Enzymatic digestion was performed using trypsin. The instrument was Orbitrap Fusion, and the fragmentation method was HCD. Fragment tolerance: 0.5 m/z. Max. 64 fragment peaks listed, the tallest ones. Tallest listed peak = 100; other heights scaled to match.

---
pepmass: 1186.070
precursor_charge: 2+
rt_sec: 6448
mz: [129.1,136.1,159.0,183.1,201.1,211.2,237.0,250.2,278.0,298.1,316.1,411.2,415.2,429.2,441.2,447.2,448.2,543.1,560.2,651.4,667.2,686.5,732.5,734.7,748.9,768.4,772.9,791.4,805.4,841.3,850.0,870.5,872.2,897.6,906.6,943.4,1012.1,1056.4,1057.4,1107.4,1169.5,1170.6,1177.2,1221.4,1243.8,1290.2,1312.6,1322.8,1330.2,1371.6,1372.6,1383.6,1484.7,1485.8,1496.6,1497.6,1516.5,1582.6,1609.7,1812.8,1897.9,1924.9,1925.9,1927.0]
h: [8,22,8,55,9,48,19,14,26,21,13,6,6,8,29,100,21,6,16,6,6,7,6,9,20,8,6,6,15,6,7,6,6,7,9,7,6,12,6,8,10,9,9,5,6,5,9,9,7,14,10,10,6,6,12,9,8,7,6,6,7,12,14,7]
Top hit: NYYPTTDGREDAIIMALPISM - 99%
Molecular formula: C104H163N25O34S2; Theoretical neutral mass: 2370.1236 Da; Matched intensity: 48%; Backbone bonds with an ion: 9 of 20; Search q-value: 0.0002; Stretches of unproven order: N1-Y2, P4-D11, M15-A16, P18-I19, S20-M21
Fragment annotation:
136.1: immonium Y
237.0: y2
250.2: a2
278.0: b2
429.2: y4-H2O
441.2: b3
447.2: y4
448.2: y4 iso1
560.2: y5
748.9: b13^2+
805.4: b14^2+
906.6: b16^2+
1169.5: a10
1177.2: p-H2O^2+
1312.6: b11
1383.6: b12
1496.6: b13
1497.6: b13 iso1
1609.7: b14
1924.9: b17
1925.9: b17 iso1